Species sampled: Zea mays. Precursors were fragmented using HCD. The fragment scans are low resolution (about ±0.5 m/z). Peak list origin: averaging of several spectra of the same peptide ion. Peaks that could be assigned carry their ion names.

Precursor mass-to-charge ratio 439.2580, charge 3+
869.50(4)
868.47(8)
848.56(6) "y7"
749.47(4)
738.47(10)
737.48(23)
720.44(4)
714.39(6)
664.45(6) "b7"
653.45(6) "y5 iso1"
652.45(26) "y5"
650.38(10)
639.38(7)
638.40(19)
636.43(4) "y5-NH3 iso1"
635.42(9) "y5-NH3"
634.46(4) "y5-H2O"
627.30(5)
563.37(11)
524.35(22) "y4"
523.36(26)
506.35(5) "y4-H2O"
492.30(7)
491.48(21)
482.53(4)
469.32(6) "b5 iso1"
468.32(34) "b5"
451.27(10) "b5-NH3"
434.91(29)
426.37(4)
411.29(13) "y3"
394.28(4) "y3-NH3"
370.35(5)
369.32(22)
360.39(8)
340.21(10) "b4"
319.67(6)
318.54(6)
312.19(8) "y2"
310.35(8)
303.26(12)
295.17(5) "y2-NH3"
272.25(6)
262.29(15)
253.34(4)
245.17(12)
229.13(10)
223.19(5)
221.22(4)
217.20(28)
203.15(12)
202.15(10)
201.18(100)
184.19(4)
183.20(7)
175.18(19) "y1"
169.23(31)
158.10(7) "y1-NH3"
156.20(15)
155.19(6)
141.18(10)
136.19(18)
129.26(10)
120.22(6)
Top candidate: KPGGQPVQIVHR
ID confidence: 99%
Modifications: none
Formula: C58H98N20O15
Matched intensity: 26%
Bonds covered: 7 of 11